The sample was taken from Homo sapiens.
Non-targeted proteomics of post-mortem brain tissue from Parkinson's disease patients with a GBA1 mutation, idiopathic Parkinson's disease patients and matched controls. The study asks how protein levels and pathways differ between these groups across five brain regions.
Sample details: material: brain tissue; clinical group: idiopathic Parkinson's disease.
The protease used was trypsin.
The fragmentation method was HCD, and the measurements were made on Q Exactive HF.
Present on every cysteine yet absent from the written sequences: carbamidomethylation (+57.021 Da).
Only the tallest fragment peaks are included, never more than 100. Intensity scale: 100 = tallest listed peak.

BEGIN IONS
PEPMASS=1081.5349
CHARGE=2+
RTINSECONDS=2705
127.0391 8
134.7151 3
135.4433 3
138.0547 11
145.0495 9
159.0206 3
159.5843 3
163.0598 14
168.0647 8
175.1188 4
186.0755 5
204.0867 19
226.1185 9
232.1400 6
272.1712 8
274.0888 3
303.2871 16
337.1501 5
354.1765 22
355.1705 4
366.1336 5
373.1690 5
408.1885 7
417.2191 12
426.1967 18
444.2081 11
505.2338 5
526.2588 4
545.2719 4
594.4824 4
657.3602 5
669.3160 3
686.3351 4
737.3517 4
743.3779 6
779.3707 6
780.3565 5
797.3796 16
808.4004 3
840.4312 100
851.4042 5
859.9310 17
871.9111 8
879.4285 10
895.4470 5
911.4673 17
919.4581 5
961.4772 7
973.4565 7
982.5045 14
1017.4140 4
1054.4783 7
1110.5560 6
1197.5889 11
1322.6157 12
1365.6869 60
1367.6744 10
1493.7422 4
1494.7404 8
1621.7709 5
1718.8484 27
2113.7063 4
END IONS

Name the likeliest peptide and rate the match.
1) SPTSAPQQPASQAAPPTQGQGR (99%)

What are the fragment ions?
mz,ion
175.1188,y1
226.1185,PQ internal
232.1400,y2
354.1765,PQQ internal
373.1690,b4
417.2191,y4
426.1967,b5-H2O
444.2081,b5
526.2588,PASQAA internal
545.2719,y5
669.3160,b7
743.3779,y7
779.3707,b8-H2O
780.3565,b8-NH3
797.3796,b8
840.4312,y8
859.9310,y17 2+
895.4470,y18 2+
911.4673,y9
982.5045,y10
1110.5560,y11
1197.5889,y12
1365.6869,y14
1493.7422,y15
1718.8484,y17

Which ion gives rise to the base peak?
At m/z 840.4312: y8, corresponding to the last 8 residues (PPTQGQGR), charge 1+.

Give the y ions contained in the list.
y1, y2, y4, y5, y7, y8, y9, y10, y11, y12, y14, y15, y17 and y18.

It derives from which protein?
Synapsin-1 (SYN1, P17600), residues 510 to 531.